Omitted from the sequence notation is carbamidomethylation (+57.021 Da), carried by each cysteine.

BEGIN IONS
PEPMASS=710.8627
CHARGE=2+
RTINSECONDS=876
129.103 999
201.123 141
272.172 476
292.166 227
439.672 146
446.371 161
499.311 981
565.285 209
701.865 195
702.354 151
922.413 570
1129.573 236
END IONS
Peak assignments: 272.17 y2 +PR; 499.31 y4 +AR; 565.29 y10^2; 292.17 b2 +YK; 922.41 b8; 701.87 prec-H2O^2; 702.35 prec-NH3^2
Top hit: YKGSEIEDARPR, 90%
PTMs: none
Error: +0.1 ppm
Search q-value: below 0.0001
From protein: Glutathione S-transferase, N-terminal domain (Pden_2264, A1B4B2)
Position in protein: 145-156
Neutral mass: 1419.711 Da

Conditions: The sample originates from Paracoccus denitrificans PD1222. The sample: strain: PD1222; material: cells; time: mid-exponential phase; extract: SDS lysate, tryptic peptides (SP3). The proteins were cleaved with trypsin. The instrument in this experiment was Q Exactive.